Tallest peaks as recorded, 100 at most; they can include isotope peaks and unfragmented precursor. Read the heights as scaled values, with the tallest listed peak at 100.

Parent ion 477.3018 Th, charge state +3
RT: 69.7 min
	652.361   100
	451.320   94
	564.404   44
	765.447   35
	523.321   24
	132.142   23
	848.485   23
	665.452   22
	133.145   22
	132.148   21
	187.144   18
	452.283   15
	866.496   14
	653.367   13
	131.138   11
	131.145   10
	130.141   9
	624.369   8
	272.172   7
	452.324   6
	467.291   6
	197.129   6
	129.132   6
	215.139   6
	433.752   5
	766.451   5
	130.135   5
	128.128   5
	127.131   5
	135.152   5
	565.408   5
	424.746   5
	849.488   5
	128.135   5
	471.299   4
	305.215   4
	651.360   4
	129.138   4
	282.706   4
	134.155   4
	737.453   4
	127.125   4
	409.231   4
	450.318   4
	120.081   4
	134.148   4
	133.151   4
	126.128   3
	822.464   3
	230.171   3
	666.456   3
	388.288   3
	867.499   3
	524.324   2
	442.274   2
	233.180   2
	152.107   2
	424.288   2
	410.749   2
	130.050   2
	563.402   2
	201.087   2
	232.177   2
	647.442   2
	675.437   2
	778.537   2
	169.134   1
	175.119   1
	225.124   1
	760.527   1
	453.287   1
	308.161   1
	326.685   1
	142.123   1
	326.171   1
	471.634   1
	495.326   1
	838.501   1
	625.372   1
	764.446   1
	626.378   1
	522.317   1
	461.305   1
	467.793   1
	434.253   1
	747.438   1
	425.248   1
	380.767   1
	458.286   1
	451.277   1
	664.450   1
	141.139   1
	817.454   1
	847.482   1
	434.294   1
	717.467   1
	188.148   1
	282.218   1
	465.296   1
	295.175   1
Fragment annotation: 120.081 F immonium, 126.128 tag reporter, 127.125 tag reporter, 127.131 tag reporter, 128.128 tag reporter, 128.135 tag reporter, 129.132 tag reporter, 129.138 tag reporter, 130.135 tag reporter, 130.141 tag reporter, 131.138 tag reporter, 131.145 tag reporter, 132.142 tag reporter, 132.148 tag reporter, 133.145 tag reporter, 133.151 tag reporter, 134.148 tag reporter, 134.155 tag reporter, 135.152 tag reporter, 187.144 int. LT-CO, 188.148 int. LT-CO iso1, 197.129 int. LT-H2O, 201.087 int. AE, 215.139 int. LT, 282.706 y2²⁺, 305.215 tag ion, 380.767 y4-H2O²⁺, 424.288 a1, 434.294 y1-NH3, 451.320 y1, 452.283 b1, 452.324 y1 iso1, 453.287 b1 iso1, 471.299 parent-H2O³⁺, 471.634 parent-H2O³⁺ iso1, 495.326 a2, 523.321 b2, 524.324 b2 iso1, 564.404 y2, 565.408 y2 iso1, 624.369 a3, 625.372 a3 iso1, 647.442 y3-H2O, 652.361 b3, 653.367 b3 iso1, 665.452 y3, 666.456 y3 iso1, 737.453 a4, 747.438 b4-H2O, 760.527 y4-H2O, 765.447 b4, 766.451 b4 iso1, 778.537 y4, 838.501 a5, 848.485 b5-H2O, 849.488 b5-H2O iso1, 866.496 b5, 867.499 b5 iso1
Putative IDs:
- (tmtpro)-FAELTLK(tmtpro)	confident, 99%
Modified residues: a TMTpro tag on the N-terminus and a TMTpro tag on K7
Formula: C55[13C]14H114N10[15N]4O17
Error: -0.1 ppm
Matched intensity: 88%
Backbone bonds with an ion: 6 of 6
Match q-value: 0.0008
Taxon: Mus musculus
Observed mass: 1428.884 Da

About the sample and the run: The biological source of the sample is Mus musculus. Experimental condition: extract: streptavidin-enriched biotinylated proteins; fraction: fraction 9. Proteolytic enzyme: trypsin. Fragmentation used: HCD.